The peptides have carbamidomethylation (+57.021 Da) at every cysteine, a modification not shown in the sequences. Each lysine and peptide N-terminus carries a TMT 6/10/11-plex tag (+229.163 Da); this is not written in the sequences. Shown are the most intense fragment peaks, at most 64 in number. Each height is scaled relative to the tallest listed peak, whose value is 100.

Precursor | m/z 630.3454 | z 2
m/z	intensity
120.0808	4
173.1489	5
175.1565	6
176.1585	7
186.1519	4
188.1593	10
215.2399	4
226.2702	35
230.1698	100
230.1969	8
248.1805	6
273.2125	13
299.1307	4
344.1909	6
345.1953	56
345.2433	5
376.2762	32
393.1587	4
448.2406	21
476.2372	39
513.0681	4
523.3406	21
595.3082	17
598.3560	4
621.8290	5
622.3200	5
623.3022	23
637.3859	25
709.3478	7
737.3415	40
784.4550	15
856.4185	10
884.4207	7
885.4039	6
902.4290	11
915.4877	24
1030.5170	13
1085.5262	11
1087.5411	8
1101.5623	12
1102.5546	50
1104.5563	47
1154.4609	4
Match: DMAEAHK (moderate)
Annotated peaks:
intact tag	230.1698
b1	345.1953
y1	376.2762
a2	448.2406
b2	476.2372
parent-NH3++	621.8290
y5	784.4550
a6	856.4185
b6	884.4207
y6	915.4877

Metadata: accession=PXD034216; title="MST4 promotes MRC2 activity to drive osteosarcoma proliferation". The sample comes from Homo sapiens. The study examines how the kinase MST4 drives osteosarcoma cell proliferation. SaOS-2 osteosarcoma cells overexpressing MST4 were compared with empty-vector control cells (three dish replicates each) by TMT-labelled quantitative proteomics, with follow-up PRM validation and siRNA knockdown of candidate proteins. Sample details: strain: SaOS-2; material: osteosarcoma cells; tmt mix: MST4 overexpression and empty vector control, three replicates each. Digest: trypsin. The fragmentation method was HCD, and the measurements were made on Orbitrap Fusion.